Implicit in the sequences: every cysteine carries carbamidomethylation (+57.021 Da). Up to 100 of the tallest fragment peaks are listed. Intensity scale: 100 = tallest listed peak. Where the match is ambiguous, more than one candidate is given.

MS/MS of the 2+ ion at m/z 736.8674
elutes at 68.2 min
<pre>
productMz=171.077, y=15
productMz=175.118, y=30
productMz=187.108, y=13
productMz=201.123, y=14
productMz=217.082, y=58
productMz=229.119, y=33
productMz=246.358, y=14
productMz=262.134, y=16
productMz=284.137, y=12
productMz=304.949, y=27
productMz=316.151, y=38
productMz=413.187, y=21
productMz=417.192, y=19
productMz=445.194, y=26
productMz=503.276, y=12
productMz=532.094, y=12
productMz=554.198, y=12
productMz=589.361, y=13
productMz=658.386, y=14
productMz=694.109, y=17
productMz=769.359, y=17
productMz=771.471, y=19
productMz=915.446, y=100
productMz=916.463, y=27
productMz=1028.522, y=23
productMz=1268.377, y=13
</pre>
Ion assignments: 262.134 y2+; 503.276 y4+; 915.446 y7+; 1028.522 y8+; 217.082 b2+; 316.151 b3+; 445.194 b4+; 201.123 int VE-CO; 229.119 int VE; 284.137 int PW
Assignment: TDVELPWEQLDK
Assignment confidence: very likely
Other possibilities: none close
Elemental formula: C66H101N15O23
Theoretical neutral mass: 1471.7195 Da
Mass error: +0.5 ppm
Share of listed intensity explained: 54%
Cleavages seen: 6 of 11
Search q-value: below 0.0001
Protein: S-adenosylmethionine synthase (metK, P9WGV1)
Taxon: Mycobacterium tuberculosis
Order not shown by the fragments: T1-D2, P6-E8, Q9-L10, D11-K12

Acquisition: The sample originates from Mycobacterium tuberculosis. The sample: material: cells; medium: Middlebrook 7H9 with OADC; extract: whole-cell lysate, in-gel trypsin digest. Proteolysis: trypsin. Instrument | Q Exactive.